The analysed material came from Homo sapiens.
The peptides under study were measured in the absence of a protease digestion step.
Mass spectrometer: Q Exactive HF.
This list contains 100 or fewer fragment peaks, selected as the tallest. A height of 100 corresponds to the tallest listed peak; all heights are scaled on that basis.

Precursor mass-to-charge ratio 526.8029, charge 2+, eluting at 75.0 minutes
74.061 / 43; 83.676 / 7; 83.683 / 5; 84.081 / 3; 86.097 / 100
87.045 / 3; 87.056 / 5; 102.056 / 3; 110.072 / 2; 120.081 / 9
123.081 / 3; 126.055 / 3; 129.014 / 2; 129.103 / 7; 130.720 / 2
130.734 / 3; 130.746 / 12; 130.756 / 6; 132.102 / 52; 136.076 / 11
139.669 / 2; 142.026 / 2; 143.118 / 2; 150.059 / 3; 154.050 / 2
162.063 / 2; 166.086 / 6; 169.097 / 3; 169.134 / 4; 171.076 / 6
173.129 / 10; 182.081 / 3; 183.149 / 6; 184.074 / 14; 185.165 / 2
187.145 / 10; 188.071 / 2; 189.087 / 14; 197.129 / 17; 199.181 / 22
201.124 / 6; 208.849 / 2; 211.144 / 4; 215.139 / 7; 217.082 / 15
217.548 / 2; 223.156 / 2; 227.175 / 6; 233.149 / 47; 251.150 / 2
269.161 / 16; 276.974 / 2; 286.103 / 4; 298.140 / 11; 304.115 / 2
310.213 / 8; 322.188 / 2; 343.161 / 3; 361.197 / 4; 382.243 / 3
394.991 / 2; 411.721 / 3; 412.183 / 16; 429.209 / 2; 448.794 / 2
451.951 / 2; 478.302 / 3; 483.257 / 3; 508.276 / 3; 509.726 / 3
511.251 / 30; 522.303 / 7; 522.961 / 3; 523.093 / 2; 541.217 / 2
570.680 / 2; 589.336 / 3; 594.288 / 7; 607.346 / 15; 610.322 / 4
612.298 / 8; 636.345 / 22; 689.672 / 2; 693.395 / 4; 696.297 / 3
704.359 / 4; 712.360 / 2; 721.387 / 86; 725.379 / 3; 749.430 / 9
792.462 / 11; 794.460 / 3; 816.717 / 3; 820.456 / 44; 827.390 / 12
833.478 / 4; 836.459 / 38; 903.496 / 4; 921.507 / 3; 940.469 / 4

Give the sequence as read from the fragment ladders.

The 2+ precursor ion, m/z 526.8029, has neutral mass 1051.591 Da.

Beginning at a proton (1.007), read the b ions from the N-terminus:
b2 197.129: +196.122 = possibly P + V
b3 310.213: +113.084 = L/I
b5 478.302: +168.089 = possibly A + P
b6 607.346: +129.044 = E
b7 721.387: +114.041 = N
b8 820.456: +99.069 = V
b9 921.507: +101.051 = T
Remainder from the last b ion to MH+ minus water: 113.08 = L/I

What the steps support is [gap 196.122]L[gap 168.089]ENVTL; they leave the rest open. Mass does not tell L from I, so L stands for either.

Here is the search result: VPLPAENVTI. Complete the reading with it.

196.122: VP, 196.121 by calculation
168.089: PA, 168.090 by calculation
Calculated mass 1051.591 Da; observed 1051.591 Da.

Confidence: 0.99
Fragment ions: 86.097: L/I immonium; 721.387: b7; 132.102: y1; 233.149: y2; 820.456: b8; 74.061: T immonium; 511.251: internal PAENV; 197.129: b2; 412.183: internal PAEN; 607.346: b6; 792.462: a8; 298.140: internal PAE; 173.129: internal VT-CO; 612.298: internal PAENVT; 310.213: b3; 215.139: y2-H2O; 201.124: internal VT; 183.149: internal PL-CO; 87.056: N immonium; 704.359: b7-NH3; 903.496: b9-H2O; 693.395: a7; 211.144: internal PL; 169.134: a2; 508.276: internal PLPAE; 169.097: internal PA; 589.336: b6-H2O; 725.379: y7-H2O; 921.507: b9; 102.056: E immonium; 478.302: b5; 343.161: internal ENV